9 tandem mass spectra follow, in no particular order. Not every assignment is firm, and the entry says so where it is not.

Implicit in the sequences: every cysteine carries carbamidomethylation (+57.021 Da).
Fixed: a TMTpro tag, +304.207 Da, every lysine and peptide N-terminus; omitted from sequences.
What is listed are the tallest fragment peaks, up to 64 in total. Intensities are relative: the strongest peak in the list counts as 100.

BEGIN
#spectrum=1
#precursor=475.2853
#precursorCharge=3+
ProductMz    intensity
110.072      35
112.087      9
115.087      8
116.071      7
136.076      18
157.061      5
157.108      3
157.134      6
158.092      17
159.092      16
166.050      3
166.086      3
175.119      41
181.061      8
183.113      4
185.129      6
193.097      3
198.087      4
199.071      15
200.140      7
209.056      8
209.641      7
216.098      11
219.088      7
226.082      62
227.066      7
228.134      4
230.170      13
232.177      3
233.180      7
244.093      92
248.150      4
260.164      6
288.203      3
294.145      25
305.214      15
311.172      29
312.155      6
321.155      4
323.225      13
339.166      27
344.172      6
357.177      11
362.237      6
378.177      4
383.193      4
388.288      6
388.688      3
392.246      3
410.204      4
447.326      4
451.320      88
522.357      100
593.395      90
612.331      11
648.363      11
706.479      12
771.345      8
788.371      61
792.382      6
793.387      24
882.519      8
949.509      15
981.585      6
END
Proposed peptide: no confident match

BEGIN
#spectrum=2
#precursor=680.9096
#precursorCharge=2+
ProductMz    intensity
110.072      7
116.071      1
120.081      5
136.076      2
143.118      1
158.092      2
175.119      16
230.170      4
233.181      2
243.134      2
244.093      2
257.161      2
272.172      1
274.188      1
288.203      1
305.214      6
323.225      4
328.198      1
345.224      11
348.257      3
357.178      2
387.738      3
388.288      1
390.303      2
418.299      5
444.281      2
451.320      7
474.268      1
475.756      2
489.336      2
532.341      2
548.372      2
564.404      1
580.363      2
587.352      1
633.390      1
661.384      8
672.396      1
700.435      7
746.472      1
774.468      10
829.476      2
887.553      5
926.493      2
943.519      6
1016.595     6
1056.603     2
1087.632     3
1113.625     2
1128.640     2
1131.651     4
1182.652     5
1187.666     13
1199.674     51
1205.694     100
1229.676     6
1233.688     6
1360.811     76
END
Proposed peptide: LNELLEAVR
Confidence in the match: 99%
Peak identities: 175.119 [y(1) +R], 274.188 [y(2) +V], 345.224 [y(3) +A], 474.268 [y(4) +E], 587.352 [y(5) +L], 700.435 [y(6) +L], 829.476 [y(7) +E], 943.519 [y(8) +N], 418.299 [b(1) +L], 532.341 [b(2) +N], 661.384 [b(3) +E], 774.468 [b(4) +L], 887.553 [b(5) +L], 1016.595 [b(6) +E], 1087.632 [b(7) +A], 158.092 [y(1)-NH3], 257.161 [y(2)-NH3], 328.198 [y(3)-NH3], 926.493 [y(8)-NH3], 390.303 [a(1)], 633.390 [a(3)], 746.472 [a(4)], 672.396 [prec-NH3++], 1360.811 [prec], 357.178 [int(NEL)], 305.214 [whole tag]

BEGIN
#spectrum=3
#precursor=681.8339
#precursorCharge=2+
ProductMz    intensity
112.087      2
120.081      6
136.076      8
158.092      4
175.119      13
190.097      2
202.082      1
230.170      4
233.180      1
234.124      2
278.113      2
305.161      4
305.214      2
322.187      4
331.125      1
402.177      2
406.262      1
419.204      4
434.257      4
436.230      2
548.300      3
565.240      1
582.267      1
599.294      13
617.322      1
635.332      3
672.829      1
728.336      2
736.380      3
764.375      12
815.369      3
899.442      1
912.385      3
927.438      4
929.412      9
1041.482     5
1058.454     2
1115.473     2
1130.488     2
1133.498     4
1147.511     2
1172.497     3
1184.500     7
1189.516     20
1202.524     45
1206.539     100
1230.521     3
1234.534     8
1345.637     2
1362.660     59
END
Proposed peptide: ENSEYNFR
Confidence in the match: 99%
Peak identities: 175.119 [y(1) +R], 322.187 [y(2) +F], 436.230 [y(3) +N], 599.294 [y(4) +Y], 728.336 [y(5) +E], 815.369 [y(6) +S], 929.412 [y(7) +N], 434.257 [b(1) +E], 548.300 [b(2) +N], 635.332 [b(3) +S], 764.375 [b(4) +E], 927.438 [b(5) +Y], 1041.482 [b(6) +N], 158.092 [y(1)-NH3], 305.161 [y(2)-NH3], 419.204 [y(3)-NH3], 582.267 [y(4)-NH3], 912.385 [y(7)-NH3], 617.322 [b(3)-H2O], 406.262 [a(1)], 736.380 [a(4)], 899.442 [a(5)], 672.829 [prec-H2O++], 1362.660 [prec], 331.125 [int(NSE)], 112.087 [R-NH3 immonium], 120.081 [F immonium], 136.076 [Y immonium], 305.214 [whole tag]

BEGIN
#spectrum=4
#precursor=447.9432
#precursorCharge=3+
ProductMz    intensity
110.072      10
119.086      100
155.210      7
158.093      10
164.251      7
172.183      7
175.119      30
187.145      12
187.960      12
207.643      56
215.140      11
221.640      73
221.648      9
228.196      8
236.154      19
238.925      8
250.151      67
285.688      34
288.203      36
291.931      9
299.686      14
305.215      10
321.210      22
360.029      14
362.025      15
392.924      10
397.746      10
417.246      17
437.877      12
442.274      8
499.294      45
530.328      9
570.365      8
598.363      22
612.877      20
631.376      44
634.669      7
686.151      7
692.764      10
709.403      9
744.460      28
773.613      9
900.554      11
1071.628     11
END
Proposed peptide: HGVLTLEIR
Confidence in the match: 98%
Peak identities: 175.119 [y(1) +R], 288.203 [y(2) +I], 417.246 [y(3) +E], 530.328 [y(4) +L], 631.376 [y(5) +T], 744.460 [y(6) +L], 900.554 [y(8) +GV], 442.274 [b(1) +H], 221.640 [b(1)++], 499.294 [b(2) +G], 250.151 [b(2)++], 598.363 [b(3) +V], 299.686 [b(3)++], 158.093 [y(1)-NH3], 397.746 [b(5)-H2O++], 570.365 [a(3)], 187.145 [int(LT-CO)], 215.140 [int(LT)], 110.072 [H immonium], 305.215 [whole tag]

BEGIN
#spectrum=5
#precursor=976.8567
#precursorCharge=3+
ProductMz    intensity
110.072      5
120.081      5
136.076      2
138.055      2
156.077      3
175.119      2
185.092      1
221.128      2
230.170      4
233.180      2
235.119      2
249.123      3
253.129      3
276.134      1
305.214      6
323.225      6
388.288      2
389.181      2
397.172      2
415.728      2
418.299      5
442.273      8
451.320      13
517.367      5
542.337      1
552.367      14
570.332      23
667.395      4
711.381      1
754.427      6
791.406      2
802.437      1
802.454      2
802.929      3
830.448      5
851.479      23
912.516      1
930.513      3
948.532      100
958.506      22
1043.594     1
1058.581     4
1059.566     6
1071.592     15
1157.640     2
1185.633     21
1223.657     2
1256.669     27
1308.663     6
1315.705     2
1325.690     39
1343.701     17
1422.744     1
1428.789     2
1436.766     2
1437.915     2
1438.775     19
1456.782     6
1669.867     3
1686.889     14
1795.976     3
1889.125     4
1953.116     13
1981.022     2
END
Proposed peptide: HQPYQLNASLFTFQPPSDTK with an M+1 precursor
Confidence in the match: 90%
Peak identities: 451.320 [y(1) +K], 552.367 [y(2) +T], 754.427 [y(4) +SD], 851.479 [y(5) +P], 948.532 [y(6) +P], 1223.657 [y(8) +FQ], 442.273 [b(1) +H], 570.332 [b(2) +Q], 830.448 [b(4) +PY], 415.728 [b(4)++], 958.506 [b(5) +Q], 1071.592 [b(6) +L], 1185.633 [b(7) +N], 1256.669 [b(8) +A], 1343.701 [b(9) +S], 1456.782 [b(10) +L], 802.437 [b(11)++ +F], 930.513 [y(6)-H2O], 1058.581 [y(7)-H2O], 1059.566 [y(7)-NH3], 1325.690 [b(9)-H2O], 1438.775 [b(10)-H2O], 1686.889 [b(12)-H2O], 542.337 [a(2)], 802.454 [a(4)], 1043.594 [a(6)], 1157.640 [a(7)], 1315.705 [a(9)], 1428.789 [a(10)], 185.092 [int(PS)], 221.128 [int(FT-CO)], 249.123 [int(FT)], 276.134 [int(FQ)], 389.181 [int(QPY)], 397.172 [int(PPSD)], 110.072 [H immonium], 120.081 [F immonium], 136.076 [Y immonium], 305.214 [whole tag], 802.929 [b(11)++ iso1]

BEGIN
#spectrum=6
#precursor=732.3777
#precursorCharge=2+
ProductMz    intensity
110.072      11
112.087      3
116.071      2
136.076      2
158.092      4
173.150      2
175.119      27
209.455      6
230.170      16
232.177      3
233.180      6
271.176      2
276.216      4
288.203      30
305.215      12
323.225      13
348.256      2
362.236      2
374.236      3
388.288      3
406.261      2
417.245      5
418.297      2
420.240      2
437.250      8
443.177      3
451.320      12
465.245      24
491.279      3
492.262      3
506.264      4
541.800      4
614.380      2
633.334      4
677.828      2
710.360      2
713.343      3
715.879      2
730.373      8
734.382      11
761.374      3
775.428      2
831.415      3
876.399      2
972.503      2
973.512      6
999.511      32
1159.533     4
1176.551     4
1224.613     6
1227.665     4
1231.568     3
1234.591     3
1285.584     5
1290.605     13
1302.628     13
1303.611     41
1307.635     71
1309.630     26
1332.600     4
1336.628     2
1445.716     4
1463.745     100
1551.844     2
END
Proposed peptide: CPATPSEELR
Confidence in the match: 98%
Peak identities: 175.119 [y(1) +R], 288.203 [y(2) +L], 417.245 [y(3) +E], 730.373 [y(6) +PSE], 999.511 [y(9) +PAT], 465.245 [b(1) +C], 633.334 [b(3) +PA], 734.382 [b(4) +T], 1176.551 [b(8)], 158.092 [y(1)-NH3], 271.176 [y(2)-NH3], 713.343 [y(6)-NH3], 437.250 [a(1)], 1463.745 [prec], 443.177 [int(PSEE)], 112.087 [R-NH3 immonium], 305.215 [whole tag]

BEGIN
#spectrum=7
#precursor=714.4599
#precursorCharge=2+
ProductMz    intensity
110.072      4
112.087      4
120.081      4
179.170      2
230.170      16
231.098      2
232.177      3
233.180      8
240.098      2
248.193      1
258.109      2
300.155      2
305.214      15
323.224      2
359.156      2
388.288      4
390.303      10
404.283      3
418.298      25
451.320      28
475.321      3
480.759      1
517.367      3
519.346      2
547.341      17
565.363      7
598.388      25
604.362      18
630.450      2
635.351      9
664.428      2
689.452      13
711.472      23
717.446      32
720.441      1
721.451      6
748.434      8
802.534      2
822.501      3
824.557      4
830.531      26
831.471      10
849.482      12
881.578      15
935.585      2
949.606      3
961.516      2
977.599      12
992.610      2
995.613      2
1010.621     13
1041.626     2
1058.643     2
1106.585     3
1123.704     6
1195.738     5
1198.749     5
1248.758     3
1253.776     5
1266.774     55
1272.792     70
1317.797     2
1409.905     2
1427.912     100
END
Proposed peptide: LEGILFK
Confidence in the match: 30%
Other candidates: LEGLLFK (30%); LEGLIFK (30%)
Mass alone cannot separate the I and L versions.
Peak identities (best match): 451.320 [y(1) +K], 598.388 [y(2) +F], 711.472 [y(3) +L], 824.557 [y(4) +I], 881.578 [y(5) +G], 1010.621 [y(6) +E], 418.298 [b(1) +L], 547.341 [b(2) +E], 604.362 [b(3) +G], 717.446 [b(4) +I], 830.531 [b(5) +L], 977.599 [b(6) +F], 992.610 [y(6)-H2O], 390.303 [a(1)], 519.346 [a(2)], 689.452 [a(4)], 802.534 [a(5)], 949.606 [a(6)], 1427.912 [prec], 300.155 [int(EGI)], 120.081 [F immonium], 305.214 [whole tag]

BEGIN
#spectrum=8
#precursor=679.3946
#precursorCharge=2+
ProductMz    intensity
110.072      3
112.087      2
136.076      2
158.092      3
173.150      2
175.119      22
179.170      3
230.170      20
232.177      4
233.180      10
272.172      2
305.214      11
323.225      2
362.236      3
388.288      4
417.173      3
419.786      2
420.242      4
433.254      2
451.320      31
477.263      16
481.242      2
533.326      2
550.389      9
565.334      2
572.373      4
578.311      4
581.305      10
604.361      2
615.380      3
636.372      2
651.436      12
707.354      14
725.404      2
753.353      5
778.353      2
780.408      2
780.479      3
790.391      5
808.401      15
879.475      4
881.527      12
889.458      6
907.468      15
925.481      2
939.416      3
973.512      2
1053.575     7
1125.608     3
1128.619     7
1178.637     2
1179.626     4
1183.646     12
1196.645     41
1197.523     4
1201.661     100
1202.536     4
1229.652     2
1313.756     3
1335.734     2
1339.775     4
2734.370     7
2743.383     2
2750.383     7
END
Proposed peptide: GDTETVK
Confidence in the match: 95%
Peak identities: 451.320 [y(1) +K], 550.389 [y(2) +V], 651.436 [y(3) +T], 780.479 [y(4) +E], 881.527 [y(5) +T], 362.236 [b(1) +G], 477.263 [b(2) +D], 578.311 [b(3) +T], 707.354 [b(4) +E], 808.401 [b(5) +T], 907.468 [b(6) +V], 790.391 [b(5)-H2O], 889.458 [b(6)-H2O], 780.408 [a(5)], 879.475 [a(6)], 305.214 [whole tag]

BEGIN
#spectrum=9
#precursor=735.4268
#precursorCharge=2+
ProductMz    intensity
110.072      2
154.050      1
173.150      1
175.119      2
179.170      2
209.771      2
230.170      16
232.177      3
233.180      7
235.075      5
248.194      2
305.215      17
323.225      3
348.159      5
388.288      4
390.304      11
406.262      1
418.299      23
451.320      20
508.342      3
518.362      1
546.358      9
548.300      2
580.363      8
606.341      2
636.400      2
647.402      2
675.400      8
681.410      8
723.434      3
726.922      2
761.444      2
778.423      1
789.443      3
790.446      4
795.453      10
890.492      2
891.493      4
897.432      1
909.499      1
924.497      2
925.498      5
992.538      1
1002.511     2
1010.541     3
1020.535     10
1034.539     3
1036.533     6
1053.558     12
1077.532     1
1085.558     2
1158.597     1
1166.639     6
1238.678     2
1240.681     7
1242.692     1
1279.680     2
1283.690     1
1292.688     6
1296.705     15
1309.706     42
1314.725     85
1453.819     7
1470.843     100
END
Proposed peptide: IQENTEK
Confidence in the match: 95%
Peak identities: 451.320 [y(1) +K], 580.363 [y(2) +E], 681.410 [y(3) +T], 795.453 [y(4) +N], 924.497 [y(5) +E], 418.299 [b(1) +I], 546.358 [b(2) +Q], 675.400 [b(3) +E], 789.443 [b(4) +N], 890.492 [b(5) +T], 778.423 [y(4)-NH3], 1034.539 [y(6)-H2O], 1002.511 [b(6)-NH3], 390.304 [a(1)], 518.362 [a(2)], 647.402 [a(3)], 761.444 [a(4)], 305.215 [whole tag]

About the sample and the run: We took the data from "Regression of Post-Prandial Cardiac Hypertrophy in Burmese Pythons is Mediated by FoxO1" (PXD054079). Organism of origin: Python bivittatus. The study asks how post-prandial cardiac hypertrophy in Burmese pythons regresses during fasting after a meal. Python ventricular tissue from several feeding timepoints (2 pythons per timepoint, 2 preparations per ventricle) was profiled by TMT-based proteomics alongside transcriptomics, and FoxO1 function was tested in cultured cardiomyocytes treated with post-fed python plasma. Enzyme: trypsin. For these measurements the instrument was Q Exactive HF-X. Peaks come from MaxQuant's processed lists, in which most multiply charged fragments are given as 1+.